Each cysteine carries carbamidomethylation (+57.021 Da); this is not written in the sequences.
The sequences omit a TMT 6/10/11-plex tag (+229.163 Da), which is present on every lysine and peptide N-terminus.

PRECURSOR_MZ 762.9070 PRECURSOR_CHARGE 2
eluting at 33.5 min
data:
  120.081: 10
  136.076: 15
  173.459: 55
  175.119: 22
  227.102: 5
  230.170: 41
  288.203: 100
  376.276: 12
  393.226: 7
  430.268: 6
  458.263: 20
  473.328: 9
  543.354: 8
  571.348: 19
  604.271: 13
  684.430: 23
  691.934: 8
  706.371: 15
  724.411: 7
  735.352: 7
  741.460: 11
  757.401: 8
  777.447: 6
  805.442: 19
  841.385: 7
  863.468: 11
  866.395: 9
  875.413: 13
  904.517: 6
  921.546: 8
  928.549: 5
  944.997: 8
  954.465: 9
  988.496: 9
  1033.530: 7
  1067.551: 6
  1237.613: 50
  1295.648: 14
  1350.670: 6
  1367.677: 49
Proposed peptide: PMILGYW[+31.9898]DIR (prob. 90%)
Theoretical neutral mass: 1523.8009 Da
Intensity explained: 54%
Backbone bonds with an ion: 7 of 9
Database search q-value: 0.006
Order taken from the database: P1-M2, W7-D8
Peaks accounted for:
175.119,y1 +R
288.203,y2 +I
841.385,y6
954.465,y7 +L
1067.551,y8 +I
458.263,b2 +PM
571.348,b3 +I
684.430,b4 +L
741.460,b5 +G
904.517,b6 +Y
1237.613,b8 +W[+31.9898]D
604.271,y4-NH3
430.268,a2
543.354,a3
136.076,Imm-Y
230.170,intact tag

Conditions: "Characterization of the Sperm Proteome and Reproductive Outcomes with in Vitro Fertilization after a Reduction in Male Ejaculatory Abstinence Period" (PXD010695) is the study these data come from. Sample species: Homo sapiens. Sample details: material: sperm from semen; clinical group: normal. Protease for the digest: trypsin. Mass spectrometer Orbitrap Fusion, fragmentation HCD.